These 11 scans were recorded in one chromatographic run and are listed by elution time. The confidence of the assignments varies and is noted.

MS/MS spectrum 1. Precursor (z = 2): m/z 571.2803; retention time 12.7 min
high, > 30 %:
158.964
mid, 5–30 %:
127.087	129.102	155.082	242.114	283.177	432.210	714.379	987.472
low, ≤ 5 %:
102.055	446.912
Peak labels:
E immonium 102.055
a2 127.087
y1-H2O 129.102
b2 155.082
b3 242.114
PGK internal 283.177
y4 432.210
y7 714.379
y10 987.472
Leading candidate: GPSGEPGKP(ox)GDK (prob. 0.35) / something else (prob. 0.65)
Neutral mass: 1140.546 Da

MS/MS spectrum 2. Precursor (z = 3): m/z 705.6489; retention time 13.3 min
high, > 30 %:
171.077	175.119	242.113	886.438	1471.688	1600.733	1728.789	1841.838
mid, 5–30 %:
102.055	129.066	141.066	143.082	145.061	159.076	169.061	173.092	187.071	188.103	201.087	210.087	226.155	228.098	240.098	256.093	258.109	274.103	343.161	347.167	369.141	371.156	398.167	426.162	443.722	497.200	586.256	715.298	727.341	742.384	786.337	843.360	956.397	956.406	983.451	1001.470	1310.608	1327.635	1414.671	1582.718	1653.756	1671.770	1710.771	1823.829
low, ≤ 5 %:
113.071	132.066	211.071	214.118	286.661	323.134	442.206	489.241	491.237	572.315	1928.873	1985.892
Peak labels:
a1 102.055
GA internal 129.066
P(ox)G-CO internal 143.082
GS internal 145.061
a2 159.076
b2-H2O 169.061
P(ox)G internal 171.077
SP(ox)-CO internal 173.092
y1 175.119
b2 187.071
SP(ox) internal 201.087
PK internal 226.155
GSP(ox)-H2O internal 240.098
P(ox)GA internal 242.113
b3-H2O 256.093
GSP(ox) internal 258.109
b3 274.103
y5 2+ 286.661
y3 347.167
b4-H2O 369.141
P(ox)GAE internal 371.156
b5-H2O 426.162
P(ox)GRD internal 442.206
y9 2+ 443.722
b6-H2O 497.200
y5 572.315
P(ox)GRDGS internal 586.256
y15-H2O 2+ 727.341
y7 742.384
y9 886.438
y10-H2O 983.451
y10 1001.470
y13-NH3 1310.608
y13 1327.635
y14 1414.671
y15 1471.688
y16-H2O 1582.718
y16 1600.733
y17-H2O 1653.756
y17 1671.770
y18-H2O 1710.771
y18 1728.789
y19-H2O 1823.829
y19 1841.838
y20 1928.873
y21 1985.892
Leading candidate: EGSP(ox)GAEGSP(ox)GRDGSP(ox)GPKGDR (prob. 0.75) / something else (prob. 0.25)
Neutral mass: 2113.925 Da

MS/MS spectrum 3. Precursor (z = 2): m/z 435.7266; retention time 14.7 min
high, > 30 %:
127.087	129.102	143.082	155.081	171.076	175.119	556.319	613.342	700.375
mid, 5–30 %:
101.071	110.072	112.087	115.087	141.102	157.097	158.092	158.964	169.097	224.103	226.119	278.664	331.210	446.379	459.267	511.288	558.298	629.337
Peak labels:
Q immonium 101.071
R-NH3 immonium 112.087
GP-CO internal 127.087
GV-CO internal 129.102
a2 143.082
GP internal 155.081
GV internal 157.097
y1-NH3 158.092
b2 171.076
y1 175.119
PQ internal 226.119
y5 2+ 278.664
y3 331.210
y4 459.267
y5 556.319
y6 613.342
y7 700.375
Leading candidate: GP(ox)SGPQGVR (prob. 0.75) / something else (prob. 0.25)
Neutral mass: 869.439 Da

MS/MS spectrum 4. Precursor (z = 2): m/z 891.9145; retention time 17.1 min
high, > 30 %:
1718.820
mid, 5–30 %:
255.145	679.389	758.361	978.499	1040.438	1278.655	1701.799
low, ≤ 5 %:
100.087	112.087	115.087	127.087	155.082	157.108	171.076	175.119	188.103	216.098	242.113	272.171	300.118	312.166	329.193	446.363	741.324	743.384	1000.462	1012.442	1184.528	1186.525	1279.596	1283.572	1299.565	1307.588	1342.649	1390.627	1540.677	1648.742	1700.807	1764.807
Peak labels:
R-NH3 immonium 112.087
a2 127.087
b2 155.082
y1-H2O 157.108
y1 175.119
y2-NH3 255.145
y2 272.171
y3-NH3 312.166
y3 329.193
b8 741.324
y7 743.384
a11 1012.442
b11 1040.438
y13 1342.649
Leading candidate: GPNGDSGRP(ox)GEP(ox)GLMGPR (prob. 0.25) / GPNGDSGRP(ox)GEPGLM(ox)GPR (prob. 0.10) / something else (prob. 0.65)
Localization is not certain.
Neutral mass: 1781.814 Da

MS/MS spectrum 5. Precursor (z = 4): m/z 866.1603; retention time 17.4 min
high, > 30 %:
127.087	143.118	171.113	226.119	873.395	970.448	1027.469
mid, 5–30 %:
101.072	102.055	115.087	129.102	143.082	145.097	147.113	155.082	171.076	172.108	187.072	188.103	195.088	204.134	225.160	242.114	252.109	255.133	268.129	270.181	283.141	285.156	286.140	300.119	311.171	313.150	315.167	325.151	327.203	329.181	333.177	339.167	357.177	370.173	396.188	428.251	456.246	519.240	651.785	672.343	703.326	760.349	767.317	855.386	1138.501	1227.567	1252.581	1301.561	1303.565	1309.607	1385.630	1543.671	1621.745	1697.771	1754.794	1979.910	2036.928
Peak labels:
Q immonium 101.072
E immonium 102.055
AA-CO internal 115.087
GP-CO internal 127.087
y1-H2O 129.102
AA internal 143.082
a2 143.118
y1 147.113
GP internal 155.082
P(ox)G internal 171.076
b2 171.113
GE internal 187.072
y2 204.134
PQ internal 226.119
GP(ox)A internal 242.114
GPP(ox) internal 268.129
b3 270.181
GPQ internal 283.141
VGE internal 286.140
GEP(ox) internal 300.119
P(ox)GAA internal 313.150
y3-H2O 315.167
GPP(ox)G internal 325.151
b4 327.203
y3 333.177
P(ox)GAAG internal 370.173
QGPP(ox) internal 396.188
a5 428.251
b5 456.246
y5 519.240
y7 703.326
y8 760.349
y9-H2O 855.386
y9 873.395
y10 970.448
y11 1027.469
y12-NH3 1138.501
y13 1252.581
y14 1309.607
y18 1621.745
Leading candidate: GLVGEP(ox)GP(ox)AGSKGESGNKGEP(ox)GAAGPQGPP(ox)GPSGEEGK (prob. 0.30) / something else (prob. 0.70)
Neutral mass: 3460.612 Da

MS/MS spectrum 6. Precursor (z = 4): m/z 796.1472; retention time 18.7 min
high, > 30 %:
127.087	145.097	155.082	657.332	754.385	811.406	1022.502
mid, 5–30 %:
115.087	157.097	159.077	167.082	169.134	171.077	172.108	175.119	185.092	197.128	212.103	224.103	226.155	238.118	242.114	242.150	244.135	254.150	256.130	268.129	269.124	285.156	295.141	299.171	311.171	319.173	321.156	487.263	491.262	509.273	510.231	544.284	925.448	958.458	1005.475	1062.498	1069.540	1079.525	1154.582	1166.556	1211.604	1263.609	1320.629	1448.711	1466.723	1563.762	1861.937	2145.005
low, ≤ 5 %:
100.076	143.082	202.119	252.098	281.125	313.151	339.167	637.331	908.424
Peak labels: none
Leading candidate: not identified
Neutral mass: 3180.560 Da

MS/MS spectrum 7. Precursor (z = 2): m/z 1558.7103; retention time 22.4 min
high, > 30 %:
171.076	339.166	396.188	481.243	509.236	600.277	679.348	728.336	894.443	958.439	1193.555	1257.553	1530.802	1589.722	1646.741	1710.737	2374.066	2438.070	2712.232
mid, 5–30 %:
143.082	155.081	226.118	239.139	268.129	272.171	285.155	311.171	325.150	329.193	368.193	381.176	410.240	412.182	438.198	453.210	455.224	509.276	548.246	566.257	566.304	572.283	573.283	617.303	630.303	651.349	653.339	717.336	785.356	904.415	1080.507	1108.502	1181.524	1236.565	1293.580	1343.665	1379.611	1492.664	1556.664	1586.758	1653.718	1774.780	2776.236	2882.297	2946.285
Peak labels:
P(ox)GP internal 268.129
y2 272.171
GPP(ox)G internal 325.150
y3 329.193
PP(ox)GA internal 339.166
P(ox)GPP(ox) internal 381.176
P(ox)GPQ internal 396.188
P(ox)GAP(ox)G internal 412.182
P(ox)GPP(ox)G internal 438.198
P(ox)GPQG internal 453.210
P(ox)GPP(ox)GA internal 509.236
y5 573.283
P(ox)GPQGF internal 600.277
y6 630.303
a8 651.349
b8 679.348
y7 717.336
y10 958.439
y13 1257.553
y29-H2O 2+ 1379.611
y16 1556.664
y17 1653.718
y18 1710.737
y25 2438.070
y29 2776.236
y31 2946.285
Leading candidate: GLP(ox)GPP(ox)GAP(ox)GPQGFQGPP(ox)GEP(ox)GEP(ox)GASGP(ox)MGPR (prob. 0.20) / GLP(ox)GPP(ox)GAP(ox)GPQGFQGPP(ox)GEP(ox)GEP(ox)GASGPM(ox)GPR (prob. 0.15) / something else (prob. 0.65)
Localization is not certain.
Neutral mass: 3115.406 Da

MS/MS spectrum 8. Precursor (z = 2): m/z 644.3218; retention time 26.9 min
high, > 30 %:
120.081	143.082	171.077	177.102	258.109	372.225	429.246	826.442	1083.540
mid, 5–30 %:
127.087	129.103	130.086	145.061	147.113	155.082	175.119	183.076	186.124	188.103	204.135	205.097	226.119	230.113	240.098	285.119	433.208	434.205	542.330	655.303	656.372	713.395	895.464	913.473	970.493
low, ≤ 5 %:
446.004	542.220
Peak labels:
F immonium 120.081
GP-CO internal 127.087
y1-H2O 129.103
y1-NH3 130.086
P(ox)G-CO internal 143.082
GS internal 145.061
y1 147.113
GP internal 155.082
P(ox)G internal 171.077
a2 177.102
y2-H2O 186.124
y2 204.135
b2 205.097
GPA internal 226.119
P(ox)GS-H2O internal 240.098
P(ox)GS internal 258.109
P(ox)GN internal 285.119
y4 372.225
y5 429.246
P(ox)GSP(ox)GN internal 542.220
y6 542.330
y7 656.372
y8 713.395
y9 826.442
y10-H2O 895.464
y10 913.473
y11 970.493
y12 1083.540
Leading candidate: GFP(ox)GSP(ox)GNIGPAGK (prob. 0.90)
Modified residues: oxidation on P3 and oxidation on P6
Mass error: +2.7 ppm
Bond coverage: 11 of 13
Neutral mass: 1286.629 Da

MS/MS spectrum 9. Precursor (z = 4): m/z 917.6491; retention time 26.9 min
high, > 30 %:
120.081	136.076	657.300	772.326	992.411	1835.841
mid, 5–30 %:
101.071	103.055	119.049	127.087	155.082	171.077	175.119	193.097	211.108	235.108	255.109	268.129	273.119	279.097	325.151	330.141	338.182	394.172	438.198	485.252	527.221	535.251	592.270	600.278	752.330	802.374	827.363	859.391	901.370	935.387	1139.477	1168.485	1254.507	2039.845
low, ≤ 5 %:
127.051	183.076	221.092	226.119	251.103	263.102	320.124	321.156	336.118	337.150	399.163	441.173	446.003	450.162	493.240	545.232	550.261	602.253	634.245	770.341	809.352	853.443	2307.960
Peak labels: none
Leading candidate: unknown
Neutral mass: 3666.567 Da

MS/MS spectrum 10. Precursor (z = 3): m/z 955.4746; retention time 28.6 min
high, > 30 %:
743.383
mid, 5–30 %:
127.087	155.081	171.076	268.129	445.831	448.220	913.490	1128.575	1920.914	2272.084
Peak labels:
GP-CO internal 127.087
GP internal 155.081
P(ox)G internal 171.076
P(ox)GP internal 268.129
y7 743.383
y9 913.490
y12 1128.575
y20 1920.914
Leading candidate: GFTGLQGLP(ox)GPP(ox)GPNGEQGSAGIP(ox)GPFGPR (prob. 0.30) / something else (prob. 0.70)
Neutral mass: 2863.402 Da

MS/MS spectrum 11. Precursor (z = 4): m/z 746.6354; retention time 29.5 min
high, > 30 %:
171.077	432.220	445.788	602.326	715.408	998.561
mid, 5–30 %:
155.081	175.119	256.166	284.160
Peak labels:
b2 155.081
P(ox)G internal 171.077
y1 175.119
P(ox)GI internal 284.160
y4 432.220
y6 602.326
y7 715.408
y10 998.561
Leading candidate: GPSGEP(ox)GTAGPP(ox)GTPGPQGLLGAP(ox)GILGLP(ox)GSR (prob. 0.10) / GPSGEP(ox)GTAGPPGTP(ox)GPQGLLGAP(ox)GILGLP(ox)GSR (prob. 0.10) / GPSGEPGTAGPP(ox)GTP(ox)GPQGLLGAP(ox)GILGLP(ox)GSR (prob. 0.10) / something else (prob. 0.70)
Localization is not certain.
Neutral mass: 2982.512 Da

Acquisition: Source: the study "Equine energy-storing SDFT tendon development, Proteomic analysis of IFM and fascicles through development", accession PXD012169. Material from Equus caballus was analysed. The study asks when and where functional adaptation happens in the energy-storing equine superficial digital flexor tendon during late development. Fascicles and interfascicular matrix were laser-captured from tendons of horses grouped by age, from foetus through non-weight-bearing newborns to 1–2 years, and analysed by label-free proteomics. Proteins were proteolysed with trypsin. The peptides were measured on Q Exactive.